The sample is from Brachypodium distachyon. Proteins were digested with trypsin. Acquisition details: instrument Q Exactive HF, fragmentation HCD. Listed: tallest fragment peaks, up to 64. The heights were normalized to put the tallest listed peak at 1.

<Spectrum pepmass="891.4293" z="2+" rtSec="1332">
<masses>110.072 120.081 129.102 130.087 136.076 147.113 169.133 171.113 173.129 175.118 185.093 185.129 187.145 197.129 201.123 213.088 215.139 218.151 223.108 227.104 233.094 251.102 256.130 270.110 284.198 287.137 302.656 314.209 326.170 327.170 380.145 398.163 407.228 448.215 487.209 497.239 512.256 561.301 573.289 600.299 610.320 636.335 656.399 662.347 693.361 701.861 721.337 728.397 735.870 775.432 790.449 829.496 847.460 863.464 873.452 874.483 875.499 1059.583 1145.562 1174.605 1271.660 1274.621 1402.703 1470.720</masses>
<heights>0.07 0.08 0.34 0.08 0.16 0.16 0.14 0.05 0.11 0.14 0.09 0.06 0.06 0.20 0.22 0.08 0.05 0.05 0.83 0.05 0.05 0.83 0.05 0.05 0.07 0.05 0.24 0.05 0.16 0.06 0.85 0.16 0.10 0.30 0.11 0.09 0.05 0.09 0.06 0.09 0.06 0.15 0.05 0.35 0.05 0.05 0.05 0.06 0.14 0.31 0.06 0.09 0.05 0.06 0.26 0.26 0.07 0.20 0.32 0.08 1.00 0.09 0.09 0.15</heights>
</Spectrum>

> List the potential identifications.
SYEMPDGQVITIGSER (99%)

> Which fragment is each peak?
y12 (1271.660) | b3 (380.145) | b2 (251.102) | a2 (223.108) | y6 (662.347) | y7 (775.432) | y4 (448.215) | y10 (1059.583) | IT-H2O internal (197.129) | immonium Y (136.076) | y12++ (636.335) | y1 (175.118) | PD-CO internal (185.093) | y13 (1402.703) | PDGQV internal (497.239) | y5 (561.301) | y11 (1174.605) | PD internal (213.088) | PDGQVI internal (610.320) | IT-CO internal (187.145) | IG internal (171.113) | y2-NH3 (287.137) | y13++ (701.861) | IT internal (215.139) | VIT internal (314.209) | b2-H2O (233.094) | PDG internal (270.110)